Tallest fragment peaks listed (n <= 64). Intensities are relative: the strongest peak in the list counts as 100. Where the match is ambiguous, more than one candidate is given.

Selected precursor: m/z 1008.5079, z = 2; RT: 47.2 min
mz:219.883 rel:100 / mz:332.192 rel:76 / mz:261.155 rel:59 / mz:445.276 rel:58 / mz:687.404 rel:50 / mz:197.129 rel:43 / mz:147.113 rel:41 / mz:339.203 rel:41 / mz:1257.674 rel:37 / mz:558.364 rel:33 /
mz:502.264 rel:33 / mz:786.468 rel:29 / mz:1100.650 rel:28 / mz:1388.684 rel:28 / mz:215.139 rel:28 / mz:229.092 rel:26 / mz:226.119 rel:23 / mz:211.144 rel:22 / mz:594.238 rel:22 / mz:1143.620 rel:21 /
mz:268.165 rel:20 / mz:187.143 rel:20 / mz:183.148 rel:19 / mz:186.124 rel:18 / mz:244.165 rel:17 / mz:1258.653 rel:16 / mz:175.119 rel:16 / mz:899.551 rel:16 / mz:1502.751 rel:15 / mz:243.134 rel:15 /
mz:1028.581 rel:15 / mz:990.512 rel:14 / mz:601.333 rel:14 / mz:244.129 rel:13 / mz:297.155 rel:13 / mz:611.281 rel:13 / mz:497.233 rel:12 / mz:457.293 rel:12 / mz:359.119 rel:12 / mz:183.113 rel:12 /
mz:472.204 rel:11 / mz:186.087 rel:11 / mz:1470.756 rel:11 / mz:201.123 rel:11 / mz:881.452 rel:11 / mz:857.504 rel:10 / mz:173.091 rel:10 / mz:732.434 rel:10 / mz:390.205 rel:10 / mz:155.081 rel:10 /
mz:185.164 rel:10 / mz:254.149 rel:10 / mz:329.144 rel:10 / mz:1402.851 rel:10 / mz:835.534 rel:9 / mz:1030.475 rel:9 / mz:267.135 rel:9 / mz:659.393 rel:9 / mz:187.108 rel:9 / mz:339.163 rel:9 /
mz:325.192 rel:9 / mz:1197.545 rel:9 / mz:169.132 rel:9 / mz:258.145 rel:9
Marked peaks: 147.11 (y1) | 155.08 (int TA-H2O) | 173.09 (int TA) | 186.09 (int AN) | 187.14 (a2) | 197.13 (b2-H2O) | 215.14 (b2) | 229.09 (int NN) | 243.13 (int EL) | 244.13 (y2-NH3) | 261.16 (y2) | 268.17 (b3-H2O) | 332.19 (y3) | 359.12 (int NDE) | 445.28 (y4) | 472.20 (int NDEL) | 497.23 (b5-NH3) | 558.36 (y5) | 611.28 (b6-NH3) | 687.40 (y6) | 786.47 (y7) | 899.55 (y8) | 1028.58 (y9) | 1143.62 (y10) | 1257.67 (y11) | 1388.68 (y12) | 1502.75 (y13)
Matches: {"ITANNNMNDELVELLANK": "99%"}
Precursor mass error: +0.9 ppm; Bonds covered: 14 of 17; Protein match: SCF E3 ubiquitin ligase complex F-box protein GRR1 (GRR1, P24814); Protein positions: 499-516; Taxon: Saccharomyces cerevisiae

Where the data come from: The sample is from Saccharomyces cerevisiae. Sample details: strain: BY4741; material: anti-HA immunoprecipitate of cell lysate; genotype: rub1 deletion expressing HA-tagged yeast Rub1; treatment: anti-HA immunoprecipitation; medium: YPD; extract: in-gel tryptic digest. For digestion, trypsin was used. The fragmentation method was HCD, and the measurements were made on Q Exactive HF.